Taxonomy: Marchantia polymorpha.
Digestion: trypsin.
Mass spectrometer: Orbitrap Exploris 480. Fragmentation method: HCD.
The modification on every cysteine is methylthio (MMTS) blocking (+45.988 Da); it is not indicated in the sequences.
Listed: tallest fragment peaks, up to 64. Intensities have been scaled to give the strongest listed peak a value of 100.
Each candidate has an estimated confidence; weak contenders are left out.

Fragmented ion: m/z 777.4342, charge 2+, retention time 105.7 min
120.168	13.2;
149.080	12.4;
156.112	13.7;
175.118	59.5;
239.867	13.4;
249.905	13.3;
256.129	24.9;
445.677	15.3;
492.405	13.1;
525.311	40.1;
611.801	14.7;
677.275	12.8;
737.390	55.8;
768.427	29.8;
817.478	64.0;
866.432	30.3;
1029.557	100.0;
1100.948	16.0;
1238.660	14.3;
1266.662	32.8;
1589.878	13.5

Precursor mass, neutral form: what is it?
1552.854 Da, where the mass equals 2 times (m/z − 1.00728).

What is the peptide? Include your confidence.
(ac)-VNIRPDEISSIIR (99%)

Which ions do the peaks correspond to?
y1 +R 175.118, y7 817.478, y9 +PD 1029.557, b2 +(ac)-VN 256.129, b4 +IR 525.311, b6 +PD 737.390, b7 +E 866.432, b11 1266.662, prec-H2O(2+) 768.427